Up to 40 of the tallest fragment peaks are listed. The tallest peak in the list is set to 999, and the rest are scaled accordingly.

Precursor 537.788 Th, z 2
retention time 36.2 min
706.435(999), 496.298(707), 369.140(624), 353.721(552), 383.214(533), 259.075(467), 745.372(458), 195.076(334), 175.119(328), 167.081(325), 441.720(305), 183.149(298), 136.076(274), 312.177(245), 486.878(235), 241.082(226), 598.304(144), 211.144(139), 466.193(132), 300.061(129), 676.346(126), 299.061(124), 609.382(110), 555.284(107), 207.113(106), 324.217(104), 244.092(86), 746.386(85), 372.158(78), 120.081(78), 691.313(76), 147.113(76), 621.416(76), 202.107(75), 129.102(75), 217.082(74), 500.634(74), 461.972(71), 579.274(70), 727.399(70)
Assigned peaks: {"175.119": "y1+ +R", "312.177": "y2+ +H", "383.214": "y3+ +A", "496.298": "y4+ +L", "609.382": "y5+ +L", "706.435": "y6+ +P", "353.721": "y6++", "241.082": "b2+ +(pyro)-QE", "369.140": "b3+ +Q", "466.193": "b4+ +P", "579.274": "b5+ +L", "183.149": "PL-CO internal", "211.144": "PL internal"}
Rank 1: (pyro)-QEQPLLAHR 99%
PTMs: cyclisation to pyroglutamate on the N-terminus
Molecular formula: C47H75N15O14
Share of listed intensity explained: 54%
Bonds covered: 7 of 8
Protein match: NADH-quinone oxidoreductase (THSYN_24445, A0A2K8UDW8)
Organism: Candidatus Thiodictyon
Precursor neutral mass: 1073.561 Da
Order not fixed by the main ion series: Q1-E2

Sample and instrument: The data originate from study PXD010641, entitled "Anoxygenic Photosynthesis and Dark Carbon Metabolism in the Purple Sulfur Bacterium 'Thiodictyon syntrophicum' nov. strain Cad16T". The sample under study is from Candidatus Thiodictyon syntrophicum str. Cad16. Cell pellets lysed in sodium deoxycholate, sonicated, digested with iST kit; nanoLC C18 column, Q Exactive DDA, label-free quantification with MaxQuant. The proteins were cleaved with trypsin. How were the spectra acquired? On Q Exactive, using HCD.